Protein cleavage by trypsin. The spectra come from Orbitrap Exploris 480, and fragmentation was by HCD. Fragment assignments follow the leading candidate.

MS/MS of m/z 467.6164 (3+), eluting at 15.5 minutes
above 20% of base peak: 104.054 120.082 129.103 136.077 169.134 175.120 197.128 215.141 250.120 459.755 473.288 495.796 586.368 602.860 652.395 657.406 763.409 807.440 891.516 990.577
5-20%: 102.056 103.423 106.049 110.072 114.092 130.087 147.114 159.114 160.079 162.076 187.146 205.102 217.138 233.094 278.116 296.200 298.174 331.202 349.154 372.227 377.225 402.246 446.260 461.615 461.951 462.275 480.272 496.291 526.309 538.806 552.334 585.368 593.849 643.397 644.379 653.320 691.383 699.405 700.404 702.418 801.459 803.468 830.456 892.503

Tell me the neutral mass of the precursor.
Computed: 1399.827 Da. Method: (m/z − 1.00728) × 3.

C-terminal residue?
K, that is, lysine.

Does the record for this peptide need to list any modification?
No, none to report.

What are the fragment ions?
y1+ +K 147.114; y3+ +PS 331.202; y6+ +ERF 763.409; y7+ +K 891.516; y7++ 446.260; y8+ +V 990.577; y8++ 495.796; y9++ +L 552.334; y10++ +T 602.860; y10+++ 402.246; y11++ +V 652.395; b2+ +PV 197.128; b3+ +T 298.174; y1-H2O+ 129.103; y1-NH3+ 130.087; y10-H2O++ 593.849; y11-H2O++ 643.397; a2+ 169.134; p-H2O+++ 461.615; immonium E 102.056; immonium F 120.082; p-H2O+++ M+1 461.951

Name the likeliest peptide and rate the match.
  PVTLVKERFPSK [0.99]